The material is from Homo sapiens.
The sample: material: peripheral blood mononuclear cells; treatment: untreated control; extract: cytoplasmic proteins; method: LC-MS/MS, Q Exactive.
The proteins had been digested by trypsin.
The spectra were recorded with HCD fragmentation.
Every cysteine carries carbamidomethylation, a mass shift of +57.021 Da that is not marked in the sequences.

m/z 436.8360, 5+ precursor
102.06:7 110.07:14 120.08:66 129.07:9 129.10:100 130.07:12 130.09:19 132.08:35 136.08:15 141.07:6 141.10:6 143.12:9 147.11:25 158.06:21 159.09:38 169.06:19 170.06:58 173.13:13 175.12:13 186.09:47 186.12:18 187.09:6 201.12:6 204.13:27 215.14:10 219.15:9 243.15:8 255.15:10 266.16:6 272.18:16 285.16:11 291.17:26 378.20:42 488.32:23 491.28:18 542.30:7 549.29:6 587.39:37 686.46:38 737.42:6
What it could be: {"WIESKHKSDFGKFVLSSGK": 0.90}
Modified residues: none
Molecular formula: C101H154N26O28
Theoretical neutral mass: 2179.1426 Da
Precursor error: +0.5 ppm
Matched intensity: 52%
Cleavages seen: 6 of 18
Taxon: Homo sapiens
Precursor neutral mass: 2179.144 Da
Explained peaks:
mz,ion
102.06,imm(E)
110.07,imm(H)
120.08,imm(F)
129.10,y1-H2O+
130.09,y1-NH3+
147.11,y1+
159.09,imm(W)
186.12,y2-H2O+
204.13,y2+
272.18,a2+
291.17,y3+
378.20,y4+
488.32,internal KFVL
491.28,y5+
737.42,y7+